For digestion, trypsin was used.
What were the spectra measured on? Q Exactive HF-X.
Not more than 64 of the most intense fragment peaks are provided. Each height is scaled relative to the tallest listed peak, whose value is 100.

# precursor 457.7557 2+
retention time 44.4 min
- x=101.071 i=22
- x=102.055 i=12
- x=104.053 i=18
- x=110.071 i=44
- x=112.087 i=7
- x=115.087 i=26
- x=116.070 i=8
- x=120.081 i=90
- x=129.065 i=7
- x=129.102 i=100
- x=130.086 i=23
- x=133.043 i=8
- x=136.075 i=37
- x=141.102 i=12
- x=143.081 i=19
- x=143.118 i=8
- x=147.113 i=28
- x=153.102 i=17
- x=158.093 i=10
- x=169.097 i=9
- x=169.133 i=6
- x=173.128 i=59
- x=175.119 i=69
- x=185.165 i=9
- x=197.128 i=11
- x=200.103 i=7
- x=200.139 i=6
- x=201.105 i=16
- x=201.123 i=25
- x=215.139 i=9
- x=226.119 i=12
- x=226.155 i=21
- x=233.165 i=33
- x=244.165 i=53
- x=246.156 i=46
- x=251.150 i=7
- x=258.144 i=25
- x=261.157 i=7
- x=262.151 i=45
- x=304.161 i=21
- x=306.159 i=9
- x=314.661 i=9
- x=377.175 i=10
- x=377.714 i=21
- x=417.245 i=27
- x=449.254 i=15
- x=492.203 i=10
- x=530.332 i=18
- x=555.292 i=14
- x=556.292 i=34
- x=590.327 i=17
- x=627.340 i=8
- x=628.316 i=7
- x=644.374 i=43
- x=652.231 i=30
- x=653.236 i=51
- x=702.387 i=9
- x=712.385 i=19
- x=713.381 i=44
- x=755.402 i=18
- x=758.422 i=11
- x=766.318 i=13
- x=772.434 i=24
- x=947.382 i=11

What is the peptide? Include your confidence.
AAQNLIER (confidence 0.99)

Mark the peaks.
ion	m/z
y(1)	175.119
y(2)	304.161
y(3)	417.245
y(4)	530.332
y(5)	644.374
y(6)	772.434
b(2)	143.081
y(1)-NH3	158.093
y(5)-NH3	627.340
y(6)-NH3	755.402
y(6)-H2O++	377.714
a(2)	115.087
Imm-Q	101.071
Imm-E	102.055
Imm-R-NH3	112.087

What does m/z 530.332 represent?
m/z: 530.332 | Ion: y(4) | Description: the last 4 residues (LIER), charge 1+

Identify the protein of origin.
ATP-dependent 6-phosphofructokinase (DPMN_022614, A0A9D4NMT4, Dreissena polymorpha), residues 117 to 124.

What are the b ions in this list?
b2.